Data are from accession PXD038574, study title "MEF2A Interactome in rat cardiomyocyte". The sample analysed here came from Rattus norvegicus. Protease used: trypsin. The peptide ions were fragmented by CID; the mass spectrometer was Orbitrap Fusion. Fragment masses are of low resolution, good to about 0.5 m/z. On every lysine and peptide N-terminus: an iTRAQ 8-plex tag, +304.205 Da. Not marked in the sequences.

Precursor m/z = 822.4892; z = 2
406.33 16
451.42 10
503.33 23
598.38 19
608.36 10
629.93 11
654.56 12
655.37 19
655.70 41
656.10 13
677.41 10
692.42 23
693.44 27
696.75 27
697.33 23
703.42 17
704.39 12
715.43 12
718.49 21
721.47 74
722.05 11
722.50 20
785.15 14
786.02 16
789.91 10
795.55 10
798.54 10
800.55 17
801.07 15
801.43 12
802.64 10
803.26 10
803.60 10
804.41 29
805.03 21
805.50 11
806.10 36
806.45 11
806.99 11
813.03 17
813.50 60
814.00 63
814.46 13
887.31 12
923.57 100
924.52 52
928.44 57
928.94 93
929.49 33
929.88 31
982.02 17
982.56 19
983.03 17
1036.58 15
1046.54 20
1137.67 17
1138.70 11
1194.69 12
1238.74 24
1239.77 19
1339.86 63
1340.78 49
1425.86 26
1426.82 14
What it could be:
- TTTLPVEFK [99%]
Molecular formula: C62[13C]14H126N16[15N]2O21
Precursor error: -7.1 ppm
Explained intensity: 31%
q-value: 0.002
Measured neutral mass: 1642.964 Da
Fragment assignments: b1 406.33, y1 451.42, y2 598.38, b3 608.36, b4-H2O 703.42, b4 721.47, b5-H2O 800.55, p-H2O++ 813.50, y5 923.57, y5 M+1 924.52, y6 1036.58, b7 1046.54, y7 1137.67, y7 M+1 1138.70, y8 1238.74, y8 M+1 1239.77